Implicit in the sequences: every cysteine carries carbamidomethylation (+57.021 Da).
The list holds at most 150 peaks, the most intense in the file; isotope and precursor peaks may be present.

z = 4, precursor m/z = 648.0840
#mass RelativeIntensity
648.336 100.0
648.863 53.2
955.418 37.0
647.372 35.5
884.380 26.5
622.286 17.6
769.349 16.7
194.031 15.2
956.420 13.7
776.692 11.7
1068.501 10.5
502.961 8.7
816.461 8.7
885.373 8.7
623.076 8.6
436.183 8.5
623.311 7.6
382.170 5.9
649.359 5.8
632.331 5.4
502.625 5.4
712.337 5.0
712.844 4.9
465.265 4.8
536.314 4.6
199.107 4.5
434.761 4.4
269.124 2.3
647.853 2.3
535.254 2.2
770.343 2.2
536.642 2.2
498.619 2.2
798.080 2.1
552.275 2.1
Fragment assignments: y3 (436.18); y4 (535.25); y5 (622.29); y6 (769.35); y7 (884.38); y8 (955.42); y9 (1068.50); b2 (199.11); int PGN (269.12); y8 13C (956.42)
Leading candidate: TPGNIAAIRPMKDGVIADFSVCEK
Chance of being right: 90%
Modifications: only the fixed ones
Elemental formula: C112H185N31O35S2
Bonds covered: 8 of 23
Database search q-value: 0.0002
Source protein: Cell shape-determining protein MreB (mreB, Q88PB7)
Location: 91-114
Species: Pseudomonas putida
Neutral mass: 2588.307 Da
Order taken from the database: T1-P2, G3-V15, C22-K24

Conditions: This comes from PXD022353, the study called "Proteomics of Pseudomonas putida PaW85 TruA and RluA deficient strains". Sample origin: Pseudomonas putida KT2440. Conditions of this sample: strain: PaW85 (KT2440 isogenic); material: whole cells; genotype: truA deletion; medium: M9 glucose + casamino acids; time: mid-log phase. Enzyme used for proteolysis: trypsin. MS used: LTQ Orbitrap XL.